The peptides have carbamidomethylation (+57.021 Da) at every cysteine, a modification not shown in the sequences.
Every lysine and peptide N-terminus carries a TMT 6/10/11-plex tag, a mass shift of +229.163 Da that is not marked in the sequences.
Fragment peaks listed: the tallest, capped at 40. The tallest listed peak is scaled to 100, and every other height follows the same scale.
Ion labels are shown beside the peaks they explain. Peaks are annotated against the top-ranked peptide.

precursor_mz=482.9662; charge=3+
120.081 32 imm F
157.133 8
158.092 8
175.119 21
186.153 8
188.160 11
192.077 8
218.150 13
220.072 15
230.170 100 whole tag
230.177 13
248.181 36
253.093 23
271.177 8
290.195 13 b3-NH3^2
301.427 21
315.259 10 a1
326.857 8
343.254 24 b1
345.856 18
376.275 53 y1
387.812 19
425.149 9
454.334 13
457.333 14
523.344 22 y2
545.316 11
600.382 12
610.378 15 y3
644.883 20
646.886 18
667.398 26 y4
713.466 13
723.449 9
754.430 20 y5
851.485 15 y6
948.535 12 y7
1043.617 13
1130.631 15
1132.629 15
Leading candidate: LRPPSGSFK
Confidence: 99%
Monoisotopic mass: 1445.8760 Da
Mass error: +0.5 ppm
Explained intensity: 46%
Backbone bonds with an ion: 8 of 8
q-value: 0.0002
Neutral mass: 1445.877 Da
Residues whose order the peaks leave open: none

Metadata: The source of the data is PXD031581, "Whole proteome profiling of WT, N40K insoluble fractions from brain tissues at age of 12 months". Material from Mus musculus was analysed. Experimental condition: run type: fraction series; material: hippocampus; time: 12 months of age; extract: RIPA-insoluble fraction (8 M urea, 2% SDS); tmt mix: wild type and N40K transgenic; fraction: 30. Enzyme: trypsin. How were the spectra acquired? On Q Exactive HF, using HCD.